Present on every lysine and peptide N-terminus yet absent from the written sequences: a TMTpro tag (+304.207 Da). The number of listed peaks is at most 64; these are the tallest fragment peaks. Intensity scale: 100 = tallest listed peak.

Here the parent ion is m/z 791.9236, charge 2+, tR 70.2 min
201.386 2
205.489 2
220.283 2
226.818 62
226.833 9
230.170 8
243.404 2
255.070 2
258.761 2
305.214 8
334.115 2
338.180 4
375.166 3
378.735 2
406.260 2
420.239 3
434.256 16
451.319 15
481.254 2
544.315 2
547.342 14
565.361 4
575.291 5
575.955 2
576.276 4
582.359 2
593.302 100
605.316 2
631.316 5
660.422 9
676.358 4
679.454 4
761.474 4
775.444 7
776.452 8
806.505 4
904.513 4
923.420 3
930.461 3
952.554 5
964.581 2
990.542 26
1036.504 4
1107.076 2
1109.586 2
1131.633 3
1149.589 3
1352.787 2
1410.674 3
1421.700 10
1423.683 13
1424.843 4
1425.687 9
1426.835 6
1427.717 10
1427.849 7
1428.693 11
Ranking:
* ELLTNDPFSSR (0.99)
Molecular formula: C63[13C]7H112N16[15N]2O23
Theoretical neutral mass: 1581.8323 Da
Precursor error: +0.2 ppm
Explained intensity: 42%
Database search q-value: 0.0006
Order taken from the database: N5-D6, P7-R11
Annotation:
201.386 2 n/a
205.489 2 n/a
220.283 2 n/a
226.818 62 n/a
226.833 9 n/a
230.170 8 n/a
243.404 2 n/a
255.070 2 n/a
258.761 2 n/a
305.214 8 cleaved tag
334.115 2 n/a
338.180 4 n/a
375.166 3 n/a
378.735 2 n/a
406.260 2 a1
420.239 3 n/a
434.256 16 b1
451.319 15 n/a
481.254 2 n/a
544.315 2 n/a
547.342 14 b2
565.361 4 n/a
575.291 5 n/a
575.955 2 n/a
576.276 4 y5-NH3
582.359 2 n/a
593.302 100 y5
605.316 2 n/a
631.316 5 n/a
660.422 9 b3
676.358 4 n/a
679.454 4 n/a
761.474 4 b4
775.444 7 n/a
776.452 8 n/a
806.505 4 n/a
904.513 4 n/a
923.420 3 y8
930.461 3 n/a
952.554 5 n/a
964.581 2 n/a
990.542 26 b6
1036.504 4 y9
1107.076 2 n/a
1109.586 2 n/a
1131.633 3 n/a
1149.589 3 y10
1352.787 2 n/a
1410.674 3 n/a
1421.700 10 n/a
1423.683 13 n/a
1424.843 4 n/a
1425.687 9 n/a
1426.835 6 n/a
1427.717 10 n/a
1427.849 7 n/a
1428.693 11 n/a

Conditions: Enzymatic digestion was performed using trypsin. The data come from Orbitrap Fusion Lumos.